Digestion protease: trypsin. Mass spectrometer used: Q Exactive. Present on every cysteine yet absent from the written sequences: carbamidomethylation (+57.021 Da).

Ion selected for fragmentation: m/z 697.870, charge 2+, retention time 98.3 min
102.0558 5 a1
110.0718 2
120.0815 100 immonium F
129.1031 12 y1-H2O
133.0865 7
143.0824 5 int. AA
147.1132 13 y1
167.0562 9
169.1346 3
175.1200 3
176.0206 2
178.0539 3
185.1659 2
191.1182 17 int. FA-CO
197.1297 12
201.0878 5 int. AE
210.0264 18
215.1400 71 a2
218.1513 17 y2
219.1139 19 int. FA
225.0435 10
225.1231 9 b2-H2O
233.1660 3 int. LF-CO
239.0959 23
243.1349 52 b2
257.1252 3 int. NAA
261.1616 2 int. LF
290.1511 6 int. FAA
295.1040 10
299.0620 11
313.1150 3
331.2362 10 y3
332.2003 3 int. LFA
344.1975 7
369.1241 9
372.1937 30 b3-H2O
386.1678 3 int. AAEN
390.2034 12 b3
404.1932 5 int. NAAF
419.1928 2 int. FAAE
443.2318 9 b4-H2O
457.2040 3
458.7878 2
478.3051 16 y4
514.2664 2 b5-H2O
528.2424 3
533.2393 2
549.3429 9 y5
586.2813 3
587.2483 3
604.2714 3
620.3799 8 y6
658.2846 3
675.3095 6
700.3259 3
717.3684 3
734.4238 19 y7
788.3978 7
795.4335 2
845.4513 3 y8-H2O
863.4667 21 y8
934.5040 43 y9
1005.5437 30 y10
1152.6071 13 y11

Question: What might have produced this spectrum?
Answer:
* ELFAAENAAFIAK (0.99)